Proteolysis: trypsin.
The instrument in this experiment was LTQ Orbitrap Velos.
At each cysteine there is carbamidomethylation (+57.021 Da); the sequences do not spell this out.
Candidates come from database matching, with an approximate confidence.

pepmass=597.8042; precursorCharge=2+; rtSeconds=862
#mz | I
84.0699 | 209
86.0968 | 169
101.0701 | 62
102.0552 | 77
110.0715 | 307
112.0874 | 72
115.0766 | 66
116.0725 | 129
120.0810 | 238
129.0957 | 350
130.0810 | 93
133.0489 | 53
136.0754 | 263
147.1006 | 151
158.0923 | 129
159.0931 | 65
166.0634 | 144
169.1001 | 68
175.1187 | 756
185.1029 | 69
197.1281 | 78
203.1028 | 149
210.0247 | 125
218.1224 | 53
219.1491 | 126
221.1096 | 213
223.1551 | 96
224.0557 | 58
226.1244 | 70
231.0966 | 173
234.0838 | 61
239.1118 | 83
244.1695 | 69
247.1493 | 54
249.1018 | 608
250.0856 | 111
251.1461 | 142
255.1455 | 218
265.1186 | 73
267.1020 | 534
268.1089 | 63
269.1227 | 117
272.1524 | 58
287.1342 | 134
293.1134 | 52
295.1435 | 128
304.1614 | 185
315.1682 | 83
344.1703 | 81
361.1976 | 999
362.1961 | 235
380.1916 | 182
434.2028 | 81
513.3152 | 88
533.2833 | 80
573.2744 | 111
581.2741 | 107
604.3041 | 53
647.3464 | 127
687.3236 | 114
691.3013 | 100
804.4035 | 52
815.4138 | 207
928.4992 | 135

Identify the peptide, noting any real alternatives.
EHIKNPDWR (prob. 0.99)

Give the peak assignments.
86.0968 (imm. L/I) | 102.0552 (a1) | 110.0715 (imm. H) | 112.0874 (imm. R-NH3) | 158.0923 (y1-NH3) | 159.0931 (imm. W) | 175.1187 (y1) | 239.1118 (a2) | 249.1018 (b2-H2O) | 361.1976 (y2) | 380.1916 (b3) | 533.2833 (y8^2) | 573.2744 (y4) | 687.3236 (y5) | 815.4138 (y6) | 928.4992 (y7)